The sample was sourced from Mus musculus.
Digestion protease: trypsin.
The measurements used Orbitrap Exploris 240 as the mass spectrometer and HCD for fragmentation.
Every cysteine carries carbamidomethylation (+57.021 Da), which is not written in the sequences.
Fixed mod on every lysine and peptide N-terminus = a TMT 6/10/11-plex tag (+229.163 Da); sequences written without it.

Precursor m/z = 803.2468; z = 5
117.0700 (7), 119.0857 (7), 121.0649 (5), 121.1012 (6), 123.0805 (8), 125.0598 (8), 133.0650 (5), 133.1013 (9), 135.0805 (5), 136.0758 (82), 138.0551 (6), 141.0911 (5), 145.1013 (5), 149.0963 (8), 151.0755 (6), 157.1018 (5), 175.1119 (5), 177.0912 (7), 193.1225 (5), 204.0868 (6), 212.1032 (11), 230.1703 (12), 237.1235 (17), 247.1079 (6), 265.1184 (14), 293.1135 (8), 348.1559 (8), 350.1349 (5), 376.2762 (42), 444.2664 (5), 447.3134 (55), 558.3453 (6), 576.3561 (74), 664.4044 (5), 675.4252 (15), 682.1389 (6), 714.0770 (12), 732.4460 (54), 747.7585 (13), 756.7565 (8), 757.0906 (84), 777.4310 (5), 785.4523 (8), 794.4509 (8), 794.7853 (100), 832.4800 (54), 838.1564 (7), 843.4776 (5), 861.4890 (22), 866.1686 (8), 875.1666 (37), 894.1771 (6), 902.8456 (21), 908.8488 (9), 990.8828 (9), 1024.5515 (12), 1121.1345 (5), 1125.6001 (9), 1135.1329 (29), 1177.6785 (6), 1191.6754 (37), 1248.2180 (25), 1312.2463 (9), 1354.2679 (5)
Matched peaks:
136.0758 → imm Y
230.1703 → cleaved tag
237.1235 → internal TY-CO
247.1079 → internal TY-H2O
265.1184 → internal TY
293.1135 → internal YE
350.1349 → internal YEG
376.2762 → y1
444.2664 → b2
447.3134 → y2
558.3453 → y3-H2O
576.3561 → y3
664.4044 → b8(2+)
675.4252 → y4
714.0770 → b16(3+)
732.4460 → y5
757.0906 → b17(3+)
794.7853 → b18(3+)
832.4800 → b19(3+)
843.4776 → y6-H2O
861.4890 → y6
875.1666 → b20(3+)
908.8488 → b21(3+)
1024.5515 → y7
1125.6001 → y8
1135.1329 → b17(2+)
1191.6754 → b18(2+)
1248.2180 → b19(2+)
1312.2463 → b20(2+)
1354.2679 → b21-NH3(2+)
Candidate: VDNGKELIAVREVSGNELIQTYTYEGVEAK (confident, 99%)
Modifications: only the fixed ones
Monoisotopic mass: 4011.1773 Da
Explained intensity: 78%
Bond coverage: 16 of 29
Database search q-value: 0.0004
Precursor neutral mass: 4011.198 Da
Residues the ladder does not order: V1-D2, N3-I8, A9-N16